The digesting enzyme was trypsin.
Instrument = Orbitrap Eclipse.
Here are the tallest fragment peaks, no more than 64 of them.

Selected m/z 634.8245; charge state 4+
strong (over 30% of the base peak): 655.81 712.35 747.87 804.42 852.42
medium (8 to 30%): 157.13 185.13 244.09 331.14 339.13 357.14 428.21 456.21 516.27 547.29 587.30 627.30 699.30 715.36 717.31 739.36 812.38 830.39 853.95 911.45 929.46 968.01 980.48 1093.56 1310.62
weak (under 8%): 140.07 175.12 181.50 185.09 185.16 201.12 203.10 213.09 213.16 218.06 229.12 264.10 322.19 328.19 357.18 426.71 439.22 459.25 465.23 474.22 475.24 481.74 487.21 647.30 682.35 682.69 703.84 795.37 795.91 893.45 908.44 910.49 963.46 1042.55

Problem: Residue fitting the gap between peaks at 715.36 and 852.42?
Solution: Gap of 137.06 observed, consistent with residue mass 137.06 for histidine (H).

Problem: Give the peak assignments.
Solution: 175.12 -> y1+, 322.19 -> y2+, 459.25 -> y3+, 516.27 -> y4+, 587.30 -> y5+, 715.36 -> y6+, 852.42 -> y7+, 426.71 -> y7++, 980.48 -> y8+, 1093.56 -> y9+, 547.29 -> y9++, 627.30 -> y10++, 1310.62 -> y11+, 655.81 -> y11++, 712.35 -> y12++, 475.24 -> y12+++, 747.87 -> y13++, 804.42 -> y14++, 853.95 -> y15++, 910.49 -> y16++, 968.01 -> y17++, 474.22 -> b5+, 717.31 -> b7+, 830.39 -> b8+, 929.46 -> b9+, 1042.55 -> b10+, 963.46 -> y8-NH3+, 647.30 -> y11-NH3++, 703.84 -> y12-NH3++, 739.36 -> y13-NH3++, 795.91 -> y14-NH3++, 213.09 -> b2-H2O+, 357.14 -> b4-H2O+, 456.21 -> b5-H2O+, 699.30 -> b7-H2O+, 812.38 -> b8-H2O+, 203.10 -> a2+, 157.13 -> internal-LA-CO, 185.13 -> internal-LA, 185.16 -> internal-LV-CO, 201.12 -> internal-DL-CO, 213.16 -> internal-LV, 218.06 -> internal-GC[Carbamidomethyl], 229.12 -> internal-DL, 244.09 -> internal-QD, 328.19 -> internal-DLV, 331.14 -> internal-LGC[Carbamidomethyl], 357.18 -> internal-QDL

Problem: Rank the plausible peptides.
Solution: {"ETSGVQDLVLALGC[Carbamidomethyl]LQHQAGHFR": "99%"}